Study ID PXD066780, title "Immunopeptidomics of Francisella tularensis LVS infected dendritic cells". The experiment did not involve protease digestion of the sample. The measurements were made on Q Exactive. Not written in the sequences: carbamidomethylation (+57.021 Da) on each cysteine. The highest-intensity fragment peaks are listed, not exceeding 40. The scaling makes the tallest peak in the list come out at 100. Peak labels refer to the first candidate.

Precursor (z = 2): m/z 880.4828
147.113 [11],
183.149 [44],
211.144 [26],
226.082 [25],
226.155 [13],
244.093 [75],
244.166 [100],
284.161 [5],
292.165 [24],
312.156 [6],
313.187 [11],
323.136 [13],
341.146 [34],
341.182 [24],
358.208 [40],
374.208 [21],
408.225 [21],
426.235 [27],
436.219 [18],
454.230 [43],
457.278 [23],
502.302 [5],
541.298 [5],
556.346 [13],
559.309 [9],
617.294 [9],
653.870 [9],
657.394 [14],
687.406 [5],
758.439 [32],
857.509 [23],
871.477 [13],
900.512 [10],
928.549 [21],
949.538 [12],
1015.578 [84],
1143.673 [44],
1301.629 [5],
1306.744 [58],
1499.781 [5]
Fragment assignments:
- 244.166: y(2)
- 1015.578: y(10)
- 244.093: b(2)
- 1306.744: y(12)
- 183.149: internal PI-CO
- 1143.673: y(11)
- 454.230: b(4)
- 358.208: y(3)
- 341.146: b(3)
- 758.439: y(7)
- 426.235: a(4)
- 211.144: internal PI
- 226.082: b(2)-H2O
- 341.182: y(3)-NH3
- 292.165: internal YK
- 457.278: y(4)
- 857.509: y(8)
- 374.208: internal PIY
- 928.549: y(9)
- 436.219: b(4)-H2O
- 657.394: y(6)
- 871.477: p-H2O 2+
- 323.136: b(3)-H2O
- 556.346: y(5)
- 226.155: y(2)-H2O
- 147.113: y(1)
- 313.187: internal VVN
- 617.294: b(5)
- 653.870: y(12) 2+
- 1499.781: b(14)-NH3
- 502.302: internal PIYK
Interpretation: ENPIYKSAVTTVVNPK
ID confidence: high, 99%
Mods: none | Elemental formula: C79H130N20O25 | Calculated mass: 1758.9516 Da | Precursor error: -0.3 ppm | Bond coverage: 14 of 15 | Organism: Mus musculus | Residues the ladder does not order: E1-N2